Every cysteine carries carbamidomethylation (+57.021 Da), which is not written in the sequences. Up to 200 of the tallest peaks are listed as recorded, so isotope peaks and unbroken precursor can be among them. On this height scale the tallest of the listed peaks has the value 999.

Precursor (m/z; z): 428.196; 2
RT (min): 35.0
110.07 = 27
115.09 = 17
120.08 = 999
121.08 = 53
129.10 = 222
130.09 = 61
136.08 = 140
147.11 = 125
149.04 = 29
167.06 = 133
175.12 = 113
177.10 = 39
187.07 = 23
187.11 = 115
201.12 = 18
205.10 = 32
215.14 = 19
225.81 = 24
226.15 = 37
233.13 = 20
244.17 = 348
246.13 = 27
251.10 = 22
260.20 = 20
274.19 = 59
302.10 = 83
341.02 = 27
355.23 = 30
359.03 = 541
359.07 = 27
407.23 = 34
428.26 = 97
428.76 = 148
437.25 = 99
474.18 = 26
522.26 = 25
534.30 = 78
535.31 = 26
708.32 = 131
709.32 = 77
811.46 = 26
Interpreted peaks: [(120.08, "imm(F)"), (244.17, "y2"), (129.10, "y1-H2O"), (136.08, "imm(Y)"), (708.32, "y6"), (147.11, "y1"), (302.10, "GED internal"), (709.32, "y6 M+1"), (130.09, "y1-NH3"), (121.08, "imm(F) M+1"), (177.10, "a2"), (226.15, "y2-H2O"), (407.23, "y3"), (205.10, "b2"), (522.26, "y4"), (187.07, "GE internal")]
Matches:
1) FGEDYPK - 99%
Molecular formula: C40H54N8O13
Bond coverage: 6 of 6
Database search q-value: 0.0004
Source protein: Steroid 5-alpha-reductase DET2 (DET2, Q5K2N1)
Residues: 241-247
Neutral mass: 854.377 Da
Residues the ladder does not order: none

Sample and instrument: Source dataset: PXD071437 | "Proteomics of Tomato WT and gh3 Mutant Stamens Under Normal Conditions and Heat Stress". The sample was sourced from Solanum lycopersicum. Sample details: strain: Micro-Tom; material: stamens from 10 mm floral buds. Enzyme used for proteolysis: trypsin. Acquisition instrument: Q Exactive.